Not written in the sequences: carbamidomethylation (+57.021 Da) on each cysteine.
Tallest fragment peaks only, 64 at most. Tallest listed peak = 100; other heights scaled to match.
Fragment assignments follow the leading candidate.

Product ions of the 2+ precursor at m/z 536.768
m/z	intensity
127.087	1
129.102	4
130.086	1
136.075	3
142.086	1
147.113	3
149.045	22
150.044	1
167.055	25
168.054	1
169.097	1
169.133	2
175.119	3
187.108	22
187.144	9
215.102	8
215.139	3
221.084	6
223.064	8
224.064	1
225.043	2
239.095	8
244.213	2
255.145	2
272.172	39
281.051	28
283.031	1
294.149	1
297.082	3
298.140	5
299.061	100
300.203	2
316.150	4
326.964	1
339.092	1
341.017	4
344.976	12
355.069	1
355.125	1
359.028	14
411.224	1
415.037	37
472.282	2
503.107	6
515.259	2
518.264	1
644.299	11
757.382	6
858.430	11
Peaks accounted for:
175.119 → y1
272.172 → y2
515.259 → y4
644.299 → y5
757.382 → y6
858.430 → y7
215.102 → b2
316.150 → b3
255.145 → y2-NH3
298.140 → b3-H2O
411.224 → b4-H2O
187.108 → a2
Putative peptide: DVTIEQDPR - confident, 99%
Calculated mass: 1071.5197 Da
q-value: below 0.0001
Protein's organism: Entamoeba histolytica

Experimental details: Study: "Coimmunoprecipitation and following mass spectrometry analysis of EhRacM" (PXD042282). This sample is of Entamoeba histolytica HM-1:IMSS origin. Sample details: strain: HM-1:IMSS; material: trophozoites; genotype: HA-EhRacM overexpression; treatment: DSP crosslinking; medium: BIS medium; extract: anti-HA co-immunoprecipitation eluate. The peptides come from proteins digested with trypsin. For these measurements the instrument was Orbitrap Fusion Lumos.